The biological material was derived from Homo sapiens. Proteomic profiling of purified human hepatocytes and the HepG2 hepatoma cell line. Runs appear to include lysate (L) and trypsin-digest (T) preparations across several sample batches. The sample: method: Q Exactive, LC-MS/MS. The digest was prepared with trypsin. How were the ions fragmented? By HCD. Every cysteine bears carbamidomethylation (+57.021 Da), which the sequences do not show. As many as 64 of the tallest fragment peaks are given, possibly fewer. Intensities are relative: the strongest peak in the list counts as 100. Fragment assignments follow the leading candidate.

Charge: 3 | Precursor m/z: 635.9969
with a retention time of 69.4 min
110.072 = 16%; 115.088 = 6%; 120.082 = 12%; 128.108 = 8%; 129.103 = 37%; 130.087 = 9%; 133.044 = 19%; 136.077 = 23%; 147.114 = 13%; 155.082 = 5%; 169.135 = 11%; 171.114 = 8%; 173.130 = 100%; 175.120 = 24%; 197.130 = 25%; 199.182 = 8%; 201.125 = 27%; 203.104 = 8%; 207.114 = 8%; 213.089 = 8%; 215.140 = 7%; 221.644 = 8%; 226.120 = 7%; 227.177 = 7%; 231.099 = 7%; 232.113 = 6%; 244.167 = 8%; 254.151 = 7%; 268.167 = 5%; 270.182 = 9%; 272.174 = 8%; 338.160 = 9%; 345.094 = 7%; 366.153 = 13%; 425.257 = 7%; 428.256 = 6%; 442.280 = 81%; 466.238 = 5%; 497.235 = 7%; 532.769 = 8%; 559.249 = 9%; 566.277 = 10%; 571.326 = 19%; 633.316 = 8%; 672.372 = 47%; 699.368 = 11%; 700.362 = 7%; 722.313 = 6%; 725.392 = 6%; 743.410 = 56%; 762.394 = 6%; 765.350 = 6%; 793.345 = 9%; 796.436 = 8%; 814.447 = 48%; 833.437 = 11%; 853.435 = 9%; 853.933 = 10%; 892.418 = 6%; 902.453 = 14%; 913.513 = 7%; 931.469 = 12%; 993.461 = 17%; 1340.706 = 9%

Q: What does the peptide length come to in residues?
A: The peptide has 19 residues.

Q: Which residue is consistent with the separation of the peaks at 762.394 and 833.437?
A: Here the gap is 71.043, a match for alanine (A) with its residue mass of 71.037.

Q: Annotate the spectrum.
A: H immonium 110.07, C(cam) immonium 133.04, int. PV-CO 169.14, int. IG 171.11, a2 173.13, y1 175.12, int. PV 197.13, b2 201.13, int. TQ[Deamidated]-CO 203.10, int. TQ[Deamidated]-H2O 213.09, y4(2+) 221.64, int. TQ[Deamidated] 231.10, int. PVA 268.17, int. GNGH 366.15, y4-NH3 425.26, y4 442.28, b10(2+) 497.24, b6 566.28, y5 571.33, y6 672.37, y7 743.41, b8 762.39, y8-H2O 796.44, y8 814.45, b9 833.44, y17(2+) 853.44, y17(2+) M+1 853.93, y9 913.51, b10 993.46, y13 1340.71

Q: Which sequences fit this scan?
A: {"SIGNGHPVACVAATQ[Deamidated]PVAR": "firm"}